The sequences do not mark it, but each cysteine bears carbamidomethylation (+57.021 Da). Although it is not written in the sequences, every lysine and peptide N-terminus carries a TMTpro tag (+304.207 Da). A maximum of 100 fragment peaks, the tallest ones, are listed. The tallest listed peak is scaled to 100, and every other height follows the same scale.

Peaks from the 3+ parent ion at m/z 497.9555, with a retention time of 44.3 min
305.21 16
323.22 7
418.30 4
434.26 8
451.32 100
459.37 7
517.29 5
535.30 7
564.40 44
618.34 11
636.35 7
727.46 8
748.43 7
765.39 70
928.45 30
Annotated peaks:
451.32 → y1
564.40 → y2
727.46 → y3
434.26 → b1
535.30 → b2
636.35 → b3
765.39 → b4
928.45 → b5
517.29 → b2-H2O
618.34 → b3-H2O
305.21 → tag ion
Peptide candidates:
- ETTEYLK (prob. 0.99)
Mods: only the fixed ones; Intensity explained: 93%; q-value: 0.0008; From protein: Utrophin (UTRN, P46939); Residues: 2415-2421; Taxon: Homo sapiens; Measured neutral mass: 1490.845 Da

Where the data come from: Sample origin: Homo sapiens. Sample details: run type: fraction series; extract: whole proteome (no phospho-enrichment); tmt channels: vehicle (DMSO) or ALK inhibitor (AL1), monoculture or coculture with fibroblasts, 4 replicates each; fraction: 11. Digestion of the proteins employed trypsin. Spectra were acquired on Q Exactive.